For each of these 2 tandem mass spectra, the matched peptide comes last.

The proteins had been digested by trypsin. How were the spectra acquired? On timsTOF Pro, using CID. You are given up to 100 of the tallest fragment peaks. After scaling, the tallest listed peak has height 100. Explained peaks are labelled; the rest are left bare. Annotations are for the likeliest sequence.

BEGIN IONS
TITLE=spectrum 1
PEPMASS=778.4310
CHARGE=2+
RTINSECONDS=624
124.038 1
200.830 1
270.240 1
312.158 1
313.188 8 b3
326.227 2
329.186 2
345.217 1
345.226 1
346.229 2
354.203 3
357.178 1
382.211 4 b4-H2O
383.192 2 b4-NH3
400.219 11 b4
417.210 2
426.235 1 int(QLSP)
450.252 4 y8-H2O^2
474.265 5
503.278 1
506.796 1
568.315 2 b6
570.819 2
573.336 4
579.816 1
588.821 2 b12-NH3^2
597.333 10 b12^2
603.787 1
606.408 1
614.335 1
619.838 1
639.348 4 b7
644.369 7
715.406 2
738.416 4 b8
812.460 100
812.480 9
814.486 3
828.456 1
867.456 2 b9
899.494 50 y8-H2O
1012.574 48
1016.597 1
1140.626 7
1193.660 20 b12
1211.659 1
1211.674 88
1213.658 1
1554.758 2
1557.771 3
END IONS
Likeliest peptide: AQLSPAAVEIGRTSR
Certainty: confident
Calculated monoisotopic mass: 1554.8478 Da
Precursor error: -0.2 ppm
Backbone bonds with an ion: 7 of 14
Residues the ladder does not order: A1-L3, P5-A6, I10-R12, T13-R15

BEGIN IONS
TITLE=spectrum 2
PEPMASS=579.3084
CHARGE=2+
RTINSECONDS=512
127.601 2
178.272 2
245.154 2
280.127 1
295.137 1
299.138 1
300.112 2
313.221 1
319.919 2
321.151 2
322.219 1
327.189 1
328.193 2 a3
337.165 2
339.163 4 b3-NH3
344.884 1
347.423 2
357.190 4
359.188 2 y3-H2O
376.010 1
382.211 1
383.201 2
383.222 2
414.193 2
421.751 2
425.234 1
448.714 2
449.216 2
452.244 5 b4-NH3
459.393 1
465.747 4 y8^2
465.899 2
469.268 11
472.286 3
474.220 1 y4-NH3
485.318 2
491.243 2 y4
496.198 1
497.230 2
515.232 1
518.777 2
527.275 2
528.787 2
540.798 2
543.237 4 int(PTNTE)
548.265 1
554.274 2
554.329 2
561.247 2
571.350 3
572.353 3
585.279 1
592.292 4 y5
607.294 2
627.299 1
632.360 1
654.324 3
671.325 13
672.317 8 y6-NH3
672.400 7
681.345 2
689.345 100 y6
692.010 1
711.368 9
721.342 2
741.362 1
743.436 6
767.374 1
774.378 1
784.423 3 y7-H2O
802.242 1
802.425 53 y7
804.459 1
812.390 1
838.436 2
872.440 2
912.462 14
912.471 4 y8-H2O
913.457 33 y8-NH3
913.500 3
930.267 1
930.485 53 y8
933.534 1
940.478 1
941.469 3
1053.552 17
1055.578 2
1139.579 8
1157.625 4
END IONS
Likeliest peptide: NIQLPTNTEK
Certainty: confident
Calculated monoisotopic mass: 1156.6088 Da
Precursor error: -5.7 ppm
Backbone bonds with an ion: 5 of 9
Residues the ladder does not order: N1-I2, N7-K10